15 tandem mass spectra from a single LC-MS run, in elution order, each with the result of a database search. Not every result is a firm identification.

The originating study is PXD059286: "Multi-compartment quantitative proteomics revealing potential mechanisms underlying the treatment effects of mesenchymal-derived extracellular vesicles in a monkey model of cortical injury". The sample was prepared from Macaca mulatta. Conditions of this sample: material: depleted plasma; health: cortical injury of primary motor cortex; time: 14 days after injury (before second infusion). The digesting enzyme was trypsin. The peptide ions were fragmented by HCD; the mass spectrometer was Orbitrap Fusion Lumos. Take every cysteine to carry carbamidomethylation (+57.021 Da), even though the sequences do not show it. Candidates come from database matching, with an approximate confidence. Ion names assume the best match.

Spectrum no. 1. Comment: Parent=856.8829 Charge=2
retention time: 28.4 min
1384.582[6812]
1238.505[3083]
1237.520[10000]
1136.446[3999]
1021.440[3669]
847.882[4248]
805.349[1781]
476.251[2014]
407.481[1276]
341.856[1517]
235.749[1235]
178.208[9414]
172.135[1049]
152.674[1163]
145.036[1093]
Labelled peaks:
- 476.251: b4
- 805.349: y6
- 847.882: p-H2O++
- 1021.440: y8
- 1136.446: y9
- 1237.520: y10
- 1384.582: y11
Peptide: EAKFTDSENVCQER - 90%
Mods: only the fixed ones
Calculated mass: 1711.7472 Da
Measured neutral mass: 1711.751 Da
Order not fixed by the main ion series: E1-K3, S7-E8, N9-R14

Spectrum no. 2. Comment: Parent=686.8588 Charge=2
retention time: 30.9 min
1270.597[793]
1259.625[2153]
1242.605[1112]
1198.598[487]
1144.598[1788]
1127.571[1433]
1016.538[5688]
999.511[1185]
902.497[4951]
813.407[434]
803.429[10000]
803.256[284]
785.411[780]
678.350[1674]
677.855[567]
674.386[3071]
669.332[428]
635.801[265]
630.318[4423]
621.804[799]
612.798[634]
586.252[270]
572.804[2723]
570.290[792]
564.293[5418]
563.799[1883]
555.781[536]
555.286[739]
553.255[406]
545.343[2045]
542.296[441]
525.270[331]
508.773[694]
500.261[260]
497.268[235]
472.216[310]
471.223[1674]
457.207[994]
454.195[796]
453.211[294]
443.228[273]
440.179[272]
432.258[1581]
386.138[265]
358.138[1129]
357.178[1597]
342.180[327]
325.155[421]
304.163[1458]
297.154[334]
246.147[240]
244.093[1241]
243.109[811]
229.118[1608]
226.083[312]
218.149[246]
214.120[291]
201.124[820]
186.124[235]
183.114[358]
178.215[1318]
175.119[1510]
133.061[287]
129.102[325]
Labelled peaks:
- 175.119: y1
- 186.124: internal NV-CO
- 201.124: a2
- 214.120: internal NV
- 229.118: b2
- 243.109: internal QN
- 244.093: internal DQ
- 304.163: y2
- 342.180: internal QNV
- 357.178: b3
- 358.138: internal DQN
- 432.258: y3
- 443.228: a4
- 453.211: b4-H2O
- 454.195: b4-NH3
- 457.207: internal DQNV
- 471.223: b4
- 500.261: y8-NH3++
- 508.773: y8++
- 542.296: a5
- 545.343: y4
- 563.799: y9-H2O++
- 564.293: y9-NH3++
- 570.290: b5
- 572.804: y9++
- 621.804: y10-NH3++
- 630.318: y10++
- 674.386: y5
- 677.855: p-H2O++
- 678.350: p-NH3++
- 785.411: y6-H2O
- 803.429: y6
- 902.497: y7
- 999.511: y8-NH3
- 1016.538: y8
- 1127.571: y9-NH3
- 1144.598: y9
- 1198.598: b10
- 1242.605: y10-NH3
- 1259.625: y10
Peptide: IDQNVEELKER - 99%
Mods: none
Calculated mass: 1371.6994 Da
Source protein: Apolipoprotein A-IV (EGK_06926, G7NC44)
Measured neutral mass: 1371.703 Da
Order not fixed by the main ion series: none

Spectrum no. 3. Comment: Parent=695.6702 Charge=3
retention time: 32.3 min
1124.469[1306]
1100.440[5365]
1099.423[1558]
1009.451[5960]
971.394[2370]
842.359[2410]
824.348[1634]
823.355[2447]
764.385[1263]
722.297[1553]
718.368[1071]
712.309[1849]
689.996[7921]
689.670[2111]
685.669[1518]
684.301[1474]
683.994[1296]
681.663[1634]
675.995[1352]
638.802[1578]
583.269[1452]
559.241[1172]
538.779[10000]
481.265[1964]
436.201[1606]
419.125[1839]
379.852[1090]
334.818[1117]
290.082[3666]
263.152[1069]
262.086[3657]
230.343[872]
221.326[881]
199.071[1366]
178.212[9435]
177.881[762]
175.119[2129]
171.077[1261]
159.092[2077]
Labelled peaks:
- 175.119: y1
- 481.265: b8++
- 538.779: b9++
- 559.241: y4
- 689.670: p-H2O+++
- 689.996: p-NH3+++
- 722.297: y5
- 823.355: y6
- 1009.451: y8
- 1124.469: y9
Peptide: VGSRYRLEDSVTYHCSR - 90%
Mods: only the fixed ones
Calculated mass: 2083.9858 Da
Measured neutral mass: 2083.989 Da
Order not fixed by the main ion series: V1-E8, S10-V11, H14-S16
Probable second peptide in the scan: CEEEEEFTCR, 2+, precursor 694.76. Ions: b2 290.082, b3 419.125, y3 436.201, y4 583.269, y5 712.309

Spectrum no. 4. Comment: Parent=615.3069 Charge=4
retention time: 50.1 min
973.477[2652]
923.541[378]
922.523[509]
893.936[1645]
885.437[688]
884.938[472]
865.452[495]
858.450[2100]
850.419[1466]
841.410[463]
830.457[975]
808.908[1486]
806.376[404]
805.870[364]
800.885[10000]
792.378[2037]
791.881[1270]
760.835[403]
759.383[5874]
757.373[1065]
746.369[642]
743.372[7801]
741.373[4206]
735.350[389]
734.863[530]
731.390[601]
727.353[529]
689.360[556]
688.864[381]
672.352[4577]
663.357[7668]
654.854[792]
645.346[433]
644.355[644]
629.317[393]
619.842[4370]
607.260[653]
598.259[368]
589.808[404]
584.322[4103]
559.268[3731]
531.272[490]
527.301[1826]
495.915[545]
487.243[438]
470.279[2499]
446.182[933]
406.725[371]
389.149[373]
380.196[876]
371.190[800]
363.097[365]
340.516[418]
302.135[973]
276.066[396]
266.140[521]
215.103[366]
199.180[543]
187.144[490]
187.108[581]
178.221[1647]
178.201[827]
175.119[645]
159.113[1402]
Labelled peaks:
- 159.113: internal SV-CO
- 175.119: y1
- 187.108: internal SV
- 215.103: internal VD
- 276.066: internal DC
- 302.135: internal SVD
- 363.097: internal DCS
- 371.190: b6-H2O++
- 380.196: b6++
- 446.182: b3
- 470.279: y8++
- 487.243: b8++
- 495.915: y13+++
- 527.301: y9++
- 531.272: a4
- 559.268: b4
- 584.322: y10++
- 619.842: y11++
- 644.355: a5
- 663.357: y12++
- 672.352: b5
- 731.390: a6
- 734.863: y13-NH3++
- 741.373: b6-H2O
- 743.372: y13++
- 759.383: b6
- 791.881: y14-H2O++
- 792.378: y14-NH3++
- 800.885: y14++
- 830.457: a7
- 850.419: y15++
- 858.450: b7
- 884.938: y16-H2O++
- 885.437: y16-H2O++ 13C
- 893.936: y16++
- 922.523: y8-NH3
- 973.477: b8
Peptide: CREILSVDCSANNPAQAQLRR - 99%
Mods: only the fixed ones
Calculated mass: 2457.1965 Da
Source protein: Clusterin (CLU, A0A5F7ZJ02)
Measured neutral mass: 2457.198 Da
Order not fixed by the main ion series: C1-E3, P14-R20

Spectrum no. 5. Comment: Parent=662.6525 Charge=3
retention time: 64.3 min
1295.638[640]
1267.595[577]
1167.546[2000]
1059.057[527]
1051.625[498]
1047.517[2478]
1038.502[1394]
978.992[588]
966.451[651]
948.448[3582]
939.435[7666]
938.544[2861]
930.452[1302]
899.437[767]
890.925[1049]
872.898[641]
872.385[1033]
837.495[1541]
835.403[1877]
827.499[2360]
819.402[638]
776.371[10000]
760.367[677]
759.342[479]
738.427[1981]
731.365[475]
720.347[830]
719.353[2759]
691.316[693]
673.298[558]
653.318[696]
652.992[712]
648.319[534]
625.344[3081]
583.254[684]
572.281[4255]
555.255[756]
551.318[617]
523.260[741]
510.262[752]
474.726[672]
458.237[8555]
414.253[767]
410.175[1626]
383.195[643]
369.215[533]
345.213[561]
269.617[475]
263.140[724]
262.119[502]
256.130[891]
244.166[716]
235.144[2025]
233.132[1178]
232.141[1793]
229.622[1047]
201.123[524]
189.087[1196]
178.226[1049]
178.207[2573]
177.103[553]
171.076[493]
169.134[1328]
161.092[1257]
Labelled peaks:
- 161.092: a2
- 171.076: b2-H2O
- 189.087: b2
- 229.622: y4++
- 232.141: y2
- 235.144: internal VY-CO
- 262.119: internal FN
- 263.140: internal VY
- 458.237: y4
- 474.726: b8++
- 555.255: y5-NH3
- 572.281: y5
- 648.319: y11++
- 673.298: b6-H2O
- 691.316: b6
- 719.353: y6
- 759.342: y7-NH3
- 776.371: y7
- 819.402: b7
- 835.403: y14++
- 890.925: y15-NH3++
- 899.437: y15++
- 939.435: y8
- 948.448: b8
- 1038.502: y9
- 1047.517: b9
- 1167.546: y10
- 1267.595: b11
- 1295.638: y11
Peptide: TSQCTLKEVYGFNPEGR - 99%
Mods: only the fixed ones
Calculated mass: 1984.9313 Da
Measured neutral mass: 1984.936 Da
Order not fixed by the main ion series: T1-S2, C4-L6, P14-E15, G16-R17

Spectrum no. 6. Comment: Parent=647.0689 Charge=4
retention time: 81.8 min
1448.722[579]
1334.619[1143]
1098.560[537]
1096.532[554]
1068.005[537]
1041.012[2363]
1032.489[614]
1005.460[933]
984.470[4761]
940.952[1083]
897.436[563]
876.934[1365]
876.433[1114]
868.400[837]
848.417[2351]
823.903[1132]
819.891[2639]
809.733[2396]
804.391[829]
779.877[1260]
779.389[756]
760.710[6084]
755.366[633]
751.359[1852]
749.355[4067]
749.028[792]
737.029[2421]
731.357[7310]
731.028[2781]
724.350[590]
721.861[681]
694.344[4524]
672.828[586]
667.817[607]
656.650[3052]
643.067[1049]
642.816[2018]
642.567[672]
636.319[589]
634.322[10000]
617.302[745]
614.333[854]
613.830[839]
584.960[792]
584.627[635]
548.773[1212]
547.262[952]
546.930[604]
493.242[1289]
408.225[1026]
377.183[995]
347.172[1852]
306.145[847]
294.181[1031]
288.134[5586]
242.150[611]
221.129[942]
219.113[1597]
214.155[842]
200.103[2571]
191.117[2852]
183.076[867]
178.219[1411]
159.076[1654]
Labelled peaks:
- 159.076: b2
- 191.117: internal FA-CO
- 200.103: internal AQ
- 214.155: internal QL-CO
- 219.113: internal FA
- 242.150: internal QL
- 288.134: b3-H2O
- 294.181: y2
- 306.145: b3
- 347.172: internal FAQ
- 377.183: b4
- 408.225: y3
- 493.242: y8++
- 546.930: y13+++
- 547.262: y13+++ 13C
- 584.627: y14+++
- 584.960: y14+++ 13C
- 613.830: y10++
- 614.333: y10++ 13C
- 634.322: y5
- 642.567: p-H2O++++
- 642.816: p-NH3++++
- 643.067: p-NH3++++ 13C
- 656.650: y16+++
- 694.344: y17+++
- 737.029: y18+++
- 749.355: y6
- 751.359: y12++
- 760.710: y19+++
- 809.733: y20+++
- 819.891: y13++
- 848.417: y7
- 876.433: y14++
- 876.934: y14++ 13C
- 940.952: y15++
- 984.470: y16++
- 1041.012: y17++
- 1096.532: y18-NH3++
- 1098.560: y9
Peptide: GTFAQLSELHCDKLHVDPENFK - 99%
Mods: only the fixed ones
Calculated mass: 2584.2380 Da
Measured neutral mass: 2584.246 Da
Order not fixed by the main ion series: G1-T2, C11-D12, P18-E19, F21-K22

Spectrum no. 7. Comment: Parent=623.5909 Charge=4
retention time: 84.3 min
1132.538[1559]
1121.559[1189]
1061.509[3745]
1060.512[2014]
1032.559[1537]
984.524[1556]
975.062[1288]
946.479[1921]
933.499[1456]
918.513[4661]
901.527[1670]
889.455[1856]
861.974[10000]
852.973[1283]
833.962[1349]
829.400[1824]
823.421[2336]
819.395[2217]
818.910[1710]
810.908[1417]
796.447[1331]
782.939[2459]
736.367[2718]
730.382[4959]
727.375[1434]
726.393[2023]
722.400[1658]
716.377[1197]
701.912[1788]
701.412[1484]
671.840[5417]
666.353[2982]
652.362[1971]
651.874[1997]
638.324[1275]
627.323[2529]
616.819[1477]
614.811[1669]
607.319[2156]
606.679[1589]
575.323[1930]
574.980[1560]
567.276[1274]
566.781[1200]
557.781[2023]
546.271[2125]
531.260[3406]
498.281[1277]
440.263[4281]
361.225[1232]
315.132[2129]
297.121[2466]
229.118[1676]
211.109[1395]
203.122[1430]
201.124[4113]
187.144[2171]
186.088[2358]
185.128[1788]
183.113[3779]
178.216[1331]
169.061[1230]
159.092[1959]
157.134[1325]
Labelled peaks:
- 201.124: a2
- 211.109: b2-H2O
- 229.118: b2
- 297.121: internal EGQ-H2O
- 315.132: internal EGQ
- 574.980: y15+++
- 638.324: b6-H2O
- 651.874: y11++
- 701.412: y12++
- 701.912: y12++ 13C
- 782.939: y13++
- 852.973: y15-H2O++
- 861.974: y15++
- 901.527: y8
- 918.513: y16++
- 975.062: y17++
Peptide: EVEGQILGTYVCIKGYHLVGKK - 90%
Mods: only the fixed ones
Calculated mass: 2490.3305 Da
Measured neutral mass: 2490.334 Da
Order not fixed by the main ion series: E1-V2, E3-Q5, G8-T9, C12-K14, G15-K22

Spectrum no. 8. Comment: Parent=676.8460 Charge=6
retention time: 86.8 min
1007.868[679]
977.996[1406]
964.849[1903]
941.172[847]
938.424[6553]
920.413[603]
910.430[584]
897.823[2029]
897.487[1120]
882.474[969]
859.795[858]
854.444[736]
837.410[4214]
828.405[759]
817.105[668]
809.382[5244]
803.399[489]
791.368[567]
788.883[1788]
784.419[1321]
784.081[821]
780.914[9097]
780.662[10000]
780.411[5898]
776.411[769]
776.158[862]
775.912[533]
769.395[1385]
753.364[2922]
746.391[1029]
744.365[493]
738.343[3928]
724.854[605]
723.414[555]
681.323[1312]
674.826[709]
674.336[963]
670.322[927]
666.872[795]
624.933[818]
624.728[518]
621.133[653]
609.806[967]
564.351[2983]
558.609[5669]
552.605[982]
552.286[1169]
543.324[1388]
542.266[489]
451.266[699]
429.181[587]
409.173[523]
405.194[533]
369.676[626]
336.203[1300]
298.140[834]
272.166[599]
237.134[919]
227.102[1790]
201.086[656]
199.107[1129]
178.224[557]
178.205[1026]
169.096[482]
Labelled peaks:
- 169.096: internal PA
- 199.107: internal EP-CO
- 201.086: internal AE
- 227.102: internal EP
- 237.134: b2
- 298.140: internal AEP
- 336.203: b3
- 369.676: b7++
- 405.194: b8++
- 429.181: internal PEAM
- 542.266: internal PEAML
- 558.609: y16+++
- 609.806: y11++
- 670.322: internal PEAMLQ
- 674.336: y12++
- 681.323: b6
- 724.854: y13++
- 738.343: b7
- 744.365: y14-H2O++
- 746.391: y22+++
- 753.364: y14++
- 784.081: y23+++
- 784.419: y23+++ 13C
- 788.883: y15++
- 791.368: b8-H2O
- 803.399: y7
- 809.382: b8
- 817.105: y24+++
- 828.405: y16-H2O++
- 837.410: y16++
- 859.795: y25+++
- 897.487: y26+++
- 897.823: y26+++ 13C
- 910.430: a9
- 920.413: b9-H2O
- 938.424: b9
- 941.172: y27+++
- 964.849: y28+++
- 977.996: y19++
- 1007.868: y29+++
Peptide: VHVSEEGAEPEAMLQVLGPKPALPAGTEDTAKEDAANRK - 99%
Mods: none
Calculated mass: 4055.0270 Da
Measured neutral mass: 4055.032 Da
Order not fixed by the main ion series: V1-H2, S4-E6, G18-K20, P21-L23, D29-K32, E33-K39

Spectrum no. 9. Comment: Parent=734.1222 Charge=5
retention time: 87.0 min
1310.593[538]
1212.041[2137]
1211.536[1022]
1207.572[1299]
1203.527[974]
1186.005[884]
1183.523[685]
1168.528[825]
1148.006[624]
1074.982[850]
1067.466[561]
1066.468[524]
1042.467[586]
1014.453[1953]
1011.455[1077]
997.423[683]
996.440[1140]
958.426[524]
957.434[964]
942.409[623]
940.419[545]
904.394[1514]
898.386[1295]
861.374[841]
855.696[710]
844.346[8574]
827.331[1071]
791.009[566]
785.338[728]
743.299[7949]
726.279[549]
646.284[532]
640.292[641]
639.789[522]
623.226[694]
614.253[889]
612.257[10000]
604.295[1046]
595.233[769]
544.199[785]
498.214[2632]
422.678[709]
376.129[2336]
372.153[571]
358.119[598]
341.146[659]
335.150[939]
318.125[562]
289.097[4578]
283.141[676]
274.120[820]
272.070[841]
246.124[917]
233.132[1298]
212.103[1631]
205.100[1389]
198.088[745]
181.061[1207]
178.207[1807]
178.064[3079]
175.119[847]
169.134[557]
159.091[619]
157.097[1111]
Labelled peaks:
- 159.091: immonium W
- 175.119: y1
- 212.103: internal PN
- 246.124: internal SW-CO
- 272.070: b2-NH3
- 274.120: internal SW
- 283.141: internal PNA
- 289.097: b2
- 318.125: y2-NH3
- 335.150: y2
- 341.146: internal PEN
- 358.119: b3-H2O
- 372.153: y5++
- 376.129: b3
- 422.678: y6++
- 498.214: y3
- 544.199: b4-H2O
- 595.233: y4-NH3
- 612.257: y4
- 639.789: y11-H2O++
- 640.292: y11-H2O++ 13C
- 726.279: y5-NH3
- 743.299: y5
- 791.009: b19+++
- 844.346: y6
- 861.374: b21+++
- 942.409: b15++
- 957.434: y7
- 996.440: y8-H2O
- 997.423: y8-NH3
- 1014.453: y8
- 1186.005: b19++
Peptide: CQSWSSMTPHWHEKTPENFPNAGLTMNYCR - 90%
Mods: only the fixed ones
Calculated mass: 3665.5697 Da
Source protein: Plasminogen (PLG, P12545)
Measured neutral mass: 3665.575 Da
Order not fixed by the main ion series: C1-Q2, W4-T15, P16-F19, P20-N21

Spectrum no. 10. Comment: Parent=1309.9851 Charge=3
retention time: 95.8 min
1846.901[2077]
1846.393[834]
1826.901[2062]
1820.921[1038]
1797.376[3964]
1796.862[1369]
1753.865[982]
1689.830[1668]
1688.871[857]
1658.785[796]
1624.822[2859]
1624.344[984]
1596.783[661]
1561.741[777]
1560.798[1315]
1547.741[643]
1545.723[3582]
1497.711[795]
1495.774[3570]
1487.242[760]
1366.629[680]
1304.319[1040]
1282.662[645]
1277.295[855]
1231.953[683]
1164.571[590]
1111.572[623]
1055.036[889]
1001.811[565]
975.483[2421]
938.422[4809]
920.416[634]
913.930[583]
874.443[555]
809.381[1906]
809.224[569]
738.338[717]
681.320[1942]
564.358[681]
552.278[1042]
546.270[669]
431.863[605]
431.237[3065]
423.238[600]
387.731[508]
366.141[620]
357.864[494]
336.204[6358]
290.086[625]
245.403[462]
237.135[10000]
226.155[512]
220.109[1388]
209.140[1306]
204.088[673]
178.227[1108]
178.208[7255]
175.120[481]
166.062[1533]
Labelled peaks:
- 175.120: y1
- 209.140: a2
- 226.155: internal PK
- 237.135: b2
- 336.204: b3
- 423.238: b4
- 431.237: y4
- 546.270: y5
- 552.278: b5
- 681.320: b6
- 738.338: b7
- 809.381: b8
- 874.443: y8
- 913.930: y18++
- 920.416: b9-H2O
- 938.422: b9
- 975.483: y9
- 1055.036: y21++
- 1111.572: y22++
- 1304.319: p-NH3+++
- 1487.242: y29-NH3++
- 1495.774: y29++
- 1545.723: y15
- 1624.344: y32++
- 1658.785: y16
- 1688.871: y33++
- 1796.862: y35++
- 1797.376: y35++ 13C
- 1826.901: y18
- 1846.393: y36++
- 1846.901: y36++ 13C
Peptide: VHVSEEGAEPEAMLQVLGPKPALPAGTEDTAKEDAANR - 90%
Mods: none
Calculated mass: 3926.9320 Da
Measured neutral mass: 3926.933 Da
Order not fixed by the main ion series: V1-H2, P10-V16, G18-K20, P21-A22, P24-D29, A31-E33, A35-N37

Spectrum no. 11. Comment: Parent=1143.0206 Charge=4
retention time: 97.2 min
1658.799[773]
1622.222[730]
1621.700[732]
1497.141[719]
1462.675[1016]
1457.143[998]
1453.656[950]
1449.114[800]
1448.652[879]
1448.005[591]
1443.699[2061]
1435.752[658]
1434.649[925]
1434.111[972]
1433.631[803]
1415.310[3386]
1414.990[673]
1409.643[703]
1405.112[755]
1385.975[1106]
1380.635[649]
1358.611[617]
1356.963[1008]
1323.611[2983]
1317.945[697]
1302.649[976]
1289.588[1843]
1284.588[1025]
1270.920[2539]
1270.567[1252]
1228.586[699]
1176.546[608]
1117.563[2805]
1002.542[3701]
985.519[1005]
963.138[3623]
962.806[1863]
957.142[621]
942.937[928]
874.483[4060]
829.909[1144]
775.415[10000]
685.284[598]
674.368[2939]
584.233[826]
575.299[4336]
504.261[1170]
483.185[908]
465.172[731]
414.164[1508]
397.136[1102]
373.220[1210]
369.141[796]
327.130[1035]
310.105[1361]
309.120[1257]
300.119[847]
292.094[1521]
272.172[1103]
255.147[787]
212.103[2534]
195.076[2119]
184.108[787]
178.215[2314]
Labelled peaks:
- 184.108: a2
- 195.076: b2-NH3
- 212.103: b2
- 255.147: y2-NH3
- 272.172: y2
- 300.119: internal PDS
- 309.120: b3-H2O
- 310.105: b3-NH3
- 327.130: b3
- 373.220: y3
- 397.136: b4-NH3
- 414.164: b4
- 483.185: b5-H2O
- 504.261: y4
- 575.299: y5
- 584.233: b6-H2O
- 674.368: y6
- 685.284: b7-H2O
- 775.415: y7
- 829.909: y15++
- 874.483: y8
- 962.806: y25+++
- 963.138: y25+++ 13C
- 985.519: y9-NH3
- 1002.542: y9
- 1117.563: y10
- 1289.588: y33+++
- 1302.649: y12
- 1356.963: y35+++
- 1385.975: y36+++
- 1414.990: y37+++
- 1443.699: y25++
- 1462.675: y13
- 1658.799: y15
Peptide: NPDSSTTGPWCYTTDPTVRREECSIPVCGQDQVTVAMTPR - 90%
Mods: only the fixed ones
Calculated mass: 4568.0465 Da
Measured neutral mass: 4568.053 Da
Order not fixed by the main ion series: N1-P2, G8-D15, P16-I25, P26-V27, G29-Q30, P39-R40

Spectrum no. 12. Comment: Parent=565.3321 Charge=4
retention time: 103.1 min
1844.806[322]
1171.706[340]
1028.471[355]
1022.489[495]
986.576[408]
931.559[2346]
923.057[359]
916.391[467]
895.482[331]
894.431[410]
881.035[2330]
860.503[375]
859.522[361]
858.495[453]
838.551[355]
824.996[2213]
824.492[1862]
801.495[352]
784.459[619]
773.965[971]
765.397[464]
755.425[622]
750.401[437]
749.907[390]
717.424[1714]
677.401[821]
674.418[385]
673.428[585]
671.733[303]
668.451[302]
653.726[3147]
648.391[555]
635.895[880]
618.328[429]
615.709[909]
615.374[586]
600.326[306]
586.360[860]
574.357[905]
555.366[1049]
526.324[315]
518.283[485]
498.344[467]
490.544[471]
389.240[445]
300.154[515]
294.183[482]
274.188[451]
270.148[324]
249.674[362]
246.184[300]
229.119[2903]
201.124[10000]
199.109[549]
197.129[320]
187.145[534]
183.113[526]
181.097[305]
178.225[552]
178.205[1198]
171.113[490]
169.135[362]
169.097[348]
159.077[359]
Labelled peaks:
- 169.097: internal AP
- 171.113: internal PT-CO
- 181.097: internal PT-H2O
- 199.109: internal PT
- 201.124: a2
- 229.119: b2
- 300.154: b3
- 389.240: y3
- 490.544: y17++++
- 498.344: internal KKQL
- 518.283: y4
- 526.324: internal PTLTL
- 586.360: y10++
- 600.326: y5-NH3
- 635.895: y11++
- 653.726: y17+++
- 677.401: y18+++
- 717.424: y12++
- 773.965: y13++
- 824.492: y14++
- 824.996: y14++ 13C
- 858.495: y7
- 881.035: y15++
- 923.057: y16-NH3++
- 931.559: y16++
- 986.576: y8
- 1171.706: y10
Peptide: DIAPTLTLYVGKKQLVEIEK - 99%
Mods: none
Calculated mass: 2257.2933 Da
Measured neutral mass: 2257.299 Da
Order not fixed by the main ion series: D1-I2, G11-K12, Q14-V16, I18-K20
Probable second peptide in the scan: KFPSGTFEQVSQLVK, 3+, precursor 565.64. Ions: y2 246.184, y5 574.357, b6 618.328, y6 673.428, b7 765.397

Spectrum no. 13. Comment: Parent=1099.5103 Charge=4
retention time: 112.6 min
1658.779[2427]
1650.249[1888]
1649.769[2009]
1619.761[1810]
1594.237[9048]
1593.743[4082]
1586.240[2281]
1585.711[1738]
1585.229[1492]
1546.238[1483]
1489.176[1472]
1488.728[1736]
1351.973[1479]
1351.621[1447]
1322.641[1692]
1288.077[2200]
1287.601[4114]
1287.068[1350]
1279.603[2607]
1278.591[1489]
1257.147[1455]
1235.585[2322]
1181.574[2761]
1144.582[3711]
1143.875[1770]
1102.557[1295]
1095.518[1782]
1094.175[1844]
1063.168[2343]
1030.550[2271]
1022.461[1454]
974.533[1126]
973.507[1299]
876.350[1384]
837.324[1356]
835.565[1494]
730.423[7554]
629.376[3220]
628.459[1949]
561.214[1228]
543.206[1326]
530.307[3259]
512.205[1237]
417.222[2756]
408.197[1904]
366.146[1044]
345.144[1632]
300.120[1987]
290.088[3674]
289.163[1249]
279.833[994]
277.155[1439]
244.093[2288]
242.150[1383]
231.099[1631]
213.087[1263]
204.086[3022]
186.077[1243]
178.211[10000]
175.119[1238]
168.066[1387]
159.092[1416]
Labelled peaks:
- 159.092: immonium W
- 175.119: y1
- 244.093: b3
- 289.163: y2
- 300.120: internal PDS
- 345.144: b4
- 408.197: internal MYL
- 417.222: y3
- 530.307: y4
- 543.206: b6-H2O
- 561.214: b6
- 629.376: y5
- 730.423: y6
- 837.324: b8-H2O
- 973.507: y8
- 1030.550: y9
- 1144.582: y10
- 1278.591: y21-NH3++
- 1287.068: y21++
- 1488.728: y13
- 1585.229: y27-NH3++
- 1593.743: y27++
- 1594.237: y27++ 13C
- 1619.761: y14
Peptide: GGETSEMYLIQPDSSVKPYRVYCDMNTENGGWTVIQNR - 90%
Mods: only the fixed ones
Calculated mass: 4394.0042 Da
Measured neutral mass: 4394.012 Da
Order not fixed by the main ion series: G1-E3, S5-E6, M7-Q11, P12-K17, P18-D24, N26-E28, G31-W32

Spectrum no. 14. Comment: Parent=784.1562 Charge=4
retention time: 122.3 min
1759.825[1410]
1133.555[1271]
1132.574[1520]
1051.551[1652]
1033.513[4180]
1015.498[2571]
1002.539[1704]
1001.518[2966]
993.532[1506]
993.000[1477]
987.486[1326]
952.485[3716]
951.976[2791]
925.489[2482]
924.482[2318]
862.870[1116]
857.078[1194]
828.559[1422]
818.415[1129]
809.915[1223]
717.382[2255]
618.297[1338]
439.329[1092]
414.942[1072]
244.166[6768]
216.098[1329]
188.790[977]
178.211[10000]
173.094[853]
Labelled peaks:
- 216.098: internal SQ
- 244.166: y2
- 618.297: b5
- 717.382: b6
- 818.415: b7
- 951.976: y17++
- 952.485: y17++ 13C
- 993.000: y18-NH3++
- 1001.518: y18++
- 1015.498: b9-H2O
- 1033.513: b9
- 1132.574: b10
Peptide: FAHYVVTSQVVNTANEAREVAFDVEIPK - 90%
Mods: none
Calculated mass: 3132.5880 Da
Measured neutral mass: 3132.596 Da
Order not fixed by the main ion series: F1-V5, S8-Q9, N12-I26, P27-K28

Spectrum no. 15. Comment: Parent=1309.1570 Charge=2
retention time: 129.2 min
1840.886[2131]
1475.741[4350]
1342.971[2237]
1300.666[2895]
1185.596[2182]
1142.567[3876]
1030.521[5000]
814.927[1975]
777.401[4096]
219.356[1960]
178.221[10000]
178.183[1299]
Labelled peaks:
- 777.401: y6
- 1030.521: y17++
- 1142.567: b10
- 1475.741: y12
Peptide: TILDDLRAEDHFSVIDFNQNVR - 60%; alternatively anything else - 40%
Measured neutral mass: 2616.299 Da